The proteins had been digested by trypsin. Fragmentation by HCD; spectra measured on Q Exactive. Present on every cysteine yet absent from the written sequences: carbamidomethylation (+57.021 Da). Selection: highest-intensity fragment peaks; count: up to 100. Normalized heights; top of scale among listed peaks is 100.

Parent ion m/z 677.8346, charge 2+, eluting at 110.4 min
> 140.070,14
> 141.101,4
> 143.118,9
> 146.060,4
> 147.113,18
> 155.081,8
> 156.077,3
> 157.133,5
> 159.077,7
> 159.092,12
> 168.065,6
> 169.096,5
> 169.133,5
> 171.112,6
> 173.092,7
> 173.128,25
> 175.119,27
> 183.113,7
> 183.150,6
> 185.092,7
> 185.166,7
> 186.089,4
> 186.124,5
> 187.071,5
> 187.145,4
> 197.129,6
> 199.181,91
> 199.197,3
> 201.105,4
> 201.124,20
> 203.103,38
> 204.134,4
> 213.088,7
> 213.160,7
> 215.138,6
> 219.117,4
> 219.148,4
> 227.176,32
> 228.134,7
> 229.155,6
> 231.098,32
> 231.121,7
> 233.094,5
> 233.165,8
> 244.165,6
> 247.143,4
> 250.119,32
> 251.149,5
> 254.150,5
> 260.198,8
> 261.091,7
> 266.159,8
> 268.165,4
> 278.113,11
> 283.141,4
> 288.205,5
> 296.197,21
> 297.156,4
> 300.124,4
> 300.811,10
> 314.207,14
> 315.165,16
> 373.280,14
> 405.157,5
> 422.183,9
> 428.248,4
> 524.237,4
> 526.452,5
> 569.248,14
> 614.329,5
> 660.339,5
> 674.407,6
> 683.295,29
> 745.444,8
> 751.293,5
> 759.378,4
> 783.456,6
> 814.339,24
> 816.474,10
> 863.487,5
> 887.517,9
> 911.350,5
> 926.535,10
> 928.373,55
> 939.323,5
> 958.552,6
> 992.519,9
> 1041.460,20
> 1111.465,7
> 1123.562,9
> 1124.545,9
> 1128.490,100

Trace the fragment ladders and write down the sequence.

The neutral mass calculated from the precursor m/z 677.8346 and charge 2+ is 1353.655 Da.

The y ions, taken from the C-terminus, build up from water plus a proton (19.018):
y1 175.119: +156.101 = R
y3 422.183: +247.064 = a gap that may be C(+57.02) + S (this step gives no order)
y4 569.248: +147.065 = F
y5 683.295: +114.047 = N
y6 814.339: +131.044 = M
y7 928.373: +114.034 = N
y8 1041.460: +113.087 = L/I
y9 1128.490: +87.030 = S
Subtract the last y ion from the whole peptide (MH+): 226.17 = possibly L/I + L/I

b series, N-terminal residue first, counted from a proton (1.007):
b2 227.176: +226.169 = possibly L/I + L/I
b3 314.207: +87.031 = S

That gives <226.169>SLNMNF<247.064>R; these steps do not settle the rest. Mass does not tell L from I, so L stands for either.

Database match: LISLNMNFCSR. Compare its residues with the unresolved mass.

LI accounts for the 226.169 gap (calc. 226.168).
C[Carbamidomethyl]S accounts for the 247.064 gap (calc. 247.063).
The whole peptide comes to 1353.653 Da, against 1353.655 measured.

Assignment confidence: 0.99
Peak labels: {"173.128": "int IS-CO", "175.119": "y1", "183.113": "int IS-H2O", "199.181": "a2", "201.124": "int IS", "227.176": "b2", "228.134": "int LN", "296.197": "b3-H2O", "297.156": "int SLN-H2O", "314.207": "b3", "315.165": "int SLN", "405.157": "y3-NH3", "422.183": "y3", "428.248": "int ISLN", "569.248": "y4", "683.295": "y5", "814.339": "y6", "911.350": "y7-NH3", "928.373": "y7", "1041.460": "y8", "1111.465": "y9-NH3", "1128.490": "y9"}